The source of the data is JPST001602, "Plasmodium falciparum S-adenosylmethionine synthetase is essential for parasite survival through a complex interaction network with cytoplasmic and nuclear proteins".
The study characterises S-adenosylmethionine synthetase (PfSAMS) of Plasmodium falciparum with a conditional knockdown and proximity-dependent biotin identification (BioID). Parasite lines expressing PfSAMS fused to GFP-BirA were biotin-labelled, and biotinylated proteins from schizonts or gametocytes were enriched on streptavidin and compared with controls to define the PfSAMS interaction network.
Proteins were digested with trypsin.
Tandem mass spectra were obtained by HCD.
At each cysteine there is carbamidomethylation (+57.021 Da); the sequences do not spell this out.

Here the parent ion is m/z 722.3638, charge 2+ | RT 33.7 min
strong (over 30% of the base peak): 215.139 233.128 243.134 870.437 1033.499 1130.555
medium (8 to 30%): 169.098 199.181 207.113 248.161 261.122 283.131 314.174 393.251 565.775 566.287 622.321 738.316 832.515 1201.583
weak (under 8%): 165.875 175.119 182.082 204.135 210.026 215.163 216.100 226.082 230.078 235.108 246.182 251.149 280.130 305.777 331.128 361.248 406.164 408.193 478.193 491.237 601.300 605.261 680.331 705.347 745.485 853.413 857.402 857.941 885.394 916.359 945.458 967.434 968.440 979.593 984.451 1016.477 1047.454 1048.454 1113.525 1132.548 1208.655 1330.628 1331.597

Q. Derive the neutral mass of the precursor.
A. 1442.713 Da, calculated as (m/z − 1.00728) × 2.

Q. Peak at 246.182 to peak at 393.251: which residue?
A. The step is 147.069; phenylalanine (F) has residue mass 147.068 and matches it.

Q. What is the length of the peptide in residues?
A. Residue count: 12.

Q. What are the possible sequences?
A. IEAPYFTNDFVK
Chance of being right: 99%

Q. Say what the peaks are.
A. int AP 169.10, a2 215.14, int TN 216.10, int ND 230.08, int PY-CO 233.13, b2 243.13, y2 246.18, int PY 261.12, b3 314.17, int TND 331.13, y3 393.25, int PYF 408.19, int FTND 478.19, y9++ 565.78, y10++ 601.30, y5 622.32, int PYFTND 738.32, y7-NH3 853.41, y7 870.44, y8-NH3 1016.48, y8 1033.50, y9-NH3 1113.53, y9 1130.56, y10 1201.58, y11 1330.63

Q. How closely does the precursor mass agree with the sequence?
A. That is an error of +3.4 ppm, since the calculated m/z is 722.3614.